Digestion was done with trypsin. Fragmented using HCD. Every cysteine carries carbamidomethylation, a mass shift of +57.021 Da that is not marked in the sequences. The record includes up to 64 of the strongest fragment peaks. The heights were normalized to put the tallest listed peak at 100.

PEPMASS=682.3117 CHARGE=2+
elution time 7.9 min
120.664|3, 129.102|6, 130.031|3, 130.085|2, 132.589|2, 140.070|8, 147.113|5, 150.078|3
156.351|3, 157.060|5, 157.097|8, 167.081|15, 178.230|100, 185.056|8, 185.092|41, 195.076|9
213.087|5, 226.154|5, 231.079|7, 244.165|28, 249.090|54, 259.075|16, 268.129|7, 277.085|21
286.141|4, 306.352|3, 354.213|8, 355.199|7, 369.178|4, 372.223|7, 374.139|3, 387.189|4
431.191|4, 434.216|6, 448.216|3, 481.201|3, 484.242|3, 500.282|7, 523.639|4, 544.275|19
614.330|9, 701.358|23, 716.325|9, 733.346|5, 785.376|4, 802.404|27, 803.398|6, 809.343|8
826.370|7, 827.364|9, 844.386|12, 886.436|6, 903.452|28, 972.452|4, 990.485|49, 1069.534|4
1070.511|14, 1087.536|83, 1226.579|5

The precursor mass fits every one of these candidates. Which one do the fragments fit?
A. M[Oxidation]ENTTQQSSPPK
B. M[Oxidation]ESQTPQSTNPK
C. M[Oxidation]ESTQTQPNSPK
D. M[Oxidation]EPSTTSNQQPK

It is D, M[Oxidation]EPSTTSNQQPK. Number of matched b and y ions: 5 for A, 5 for B, 5 for C and 13 for D.

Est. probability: 99%
Interpreted peaks:
129.102 → y1-H2O
130.085 → y1-NH3
147.113 → y1
157.097 → int. PS-CO
167.081 → int. PS-H2O
185.092 → int. PS
213.087 → b2-CH4SO
226.154 → y2-H2O
244.165 → y2
249.090 → a2
259.075 → b2-H2O
268.129 → int. PST-H2O
277.085 → b2
286.141 → int. PST
354.213 → y3-H2O
355.199 → y3-NH3
372.223 → y3
374.139 → b3
387.189 → int. PSTT
431.191 → int. TSNQ
500.282 → y4
544.275 → y10(2+)
614.330 → y5
701.358 → y6
785.376 → y7-NH3
802.404 → y7
903.452 → y8
990.485 → y9
1069.534 → y10-H2O
1070.511 → y10-NH3
1087.536 → y10